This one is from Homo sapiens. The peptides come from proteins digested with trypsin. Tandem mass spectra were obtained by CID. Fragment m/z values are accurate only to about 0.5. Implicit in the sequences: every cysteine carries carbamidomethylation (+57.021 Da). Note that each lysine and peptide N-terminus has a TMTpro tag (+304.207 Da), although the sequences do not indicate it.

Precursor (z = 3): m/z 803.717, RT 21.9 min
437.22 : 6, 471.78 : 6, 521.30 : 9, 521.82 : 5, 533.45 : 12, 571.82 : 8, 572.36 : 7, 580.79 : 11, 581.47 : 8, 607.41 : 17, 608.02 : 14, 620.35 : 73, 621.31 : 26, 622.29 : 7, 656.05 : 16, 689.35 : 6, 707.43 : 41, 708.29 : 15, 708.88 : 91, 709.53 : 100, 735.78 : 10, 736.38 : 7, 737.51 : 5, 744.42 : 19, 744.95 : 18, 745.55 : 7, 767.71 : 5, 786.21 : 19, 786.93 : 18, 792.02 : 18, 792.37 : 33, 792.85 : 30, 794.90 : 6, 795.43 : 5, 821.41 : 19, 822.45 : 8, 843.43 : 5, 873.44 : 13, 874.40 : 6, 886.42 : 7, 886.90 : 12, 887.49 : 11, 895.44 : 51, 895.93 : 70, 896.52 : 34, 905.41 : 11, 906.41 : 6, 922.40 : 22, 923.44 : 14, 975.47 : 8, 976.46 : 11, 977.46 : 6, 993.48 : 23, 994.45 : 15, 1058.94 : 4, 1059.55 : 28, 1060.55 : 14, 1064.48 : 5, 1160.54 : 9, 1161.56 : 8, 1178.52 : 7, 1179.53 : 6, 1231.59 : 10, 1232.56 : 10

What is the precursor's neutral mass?
Result 2408.129 Da; calc: (m/z − 1.00728) × 3.

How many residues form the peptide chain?
It has 20 residues.

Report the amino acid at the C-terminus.
Arginine, R.

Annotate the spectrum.
m/z 580.79: y11-H2O 2+ or b8 2+
m/z 620.35: y5
m/z 621.31: y5 isotope
m/z 689.35: y6-H2O
m/z 707.43: y6
m/z 708.29: y6 isotope
m/z 708.88: b11 2+
m/z 744.42: b4 or b12 2+
m/z 794.90: b13 2+
m/z 821.41: y7
m/z 822.45: y7 isotope
m/z 873.44: b5
m/z 874.40: b5 isotope
m/z 886.42: b15-H2O 2+
m/z 895.93: b15 2+
m/z 905.41: y8-NH3
m/z 906.41: y8-NH3 isotope
m/z 922.40: y8
m/z 923.44: y8 isotope
m/z 975.47: y9-H2O
m/z 976.46: y9-NH3
m/z 977.46: y9-NH3 isotope
m/z 993.48: y9
m/z 994.45: y9 isotope
m/z 1059.55: b7
m/z 1060.55: b7 isotope
m/z 1064.48: y10
m/z 1160.54: b8 or y11-H2O
m/z 1178.52: y11
m/z 1179.53: y11 isotope
m/z 1231.59: b9 or y12-H2O

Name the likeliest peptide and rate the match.
1) NNPNESVTANAATNSPSCTR (99%)

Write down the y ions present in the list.
y5, y6, y7, y8, y9, y10 and y11.

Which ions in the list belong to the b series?
b5, b7, b11, b13 and b15.

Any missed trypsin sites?
None.